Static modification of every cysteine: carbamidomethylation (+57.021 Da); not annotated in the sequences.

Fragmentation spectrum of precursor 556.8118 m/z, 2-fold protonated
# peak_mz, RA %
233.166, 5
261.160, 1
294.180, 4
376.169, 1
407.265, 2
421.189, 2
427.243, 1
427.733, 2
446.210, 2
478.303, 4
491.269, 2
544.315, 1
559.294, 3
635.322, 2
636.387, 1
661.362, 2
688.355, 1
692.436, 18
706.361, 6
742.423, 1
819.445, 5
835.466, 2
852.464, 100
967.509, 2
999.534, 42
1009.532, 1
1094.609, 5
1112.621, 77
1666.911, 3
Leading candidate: LFCK(hib)ALFK - 90%
Modifications: hydroxyisobutyrylation on K4
Chemical formula: C54H85N11O12S
Calculated monoisotopic mass: 1111.6100 Da
Share of listed intensity explained: 91%
Cleavages seen: 6 of 7
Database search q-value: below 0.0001
From protein: Unconventional myosin-VI (Myo6, Q64331)
Residues: 733-740
Precursor neutral mass: 1111.609 Da
Peak assignments: 852.464: y6, 1112.621: prec, 999.534: y7, 692.436: y5, 706.361: b5, 233.166: a2, 819.445: b6, 294.180: y2, 478.303: y4, 559.294: internal-CK(hib)AL, 421.189: b3, 446.210: internal-CK(hib)A, 635.322: b4, 407.265: y3, 261.160: b2, 688.355: b5-H2O

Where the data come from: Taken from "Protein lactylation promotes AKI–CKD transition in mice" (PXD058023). Sample organism: Mus musculus. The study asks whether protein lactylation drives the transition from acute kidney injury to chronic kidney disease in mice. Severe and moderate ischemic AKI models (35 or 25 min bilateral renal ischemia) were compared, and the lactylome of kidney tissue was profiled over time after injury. The protein sample was treated with trypsin for digestion. Which instrument? timsTOF Pro. The software merged each recognised isotope cluster into one peak at charge 1.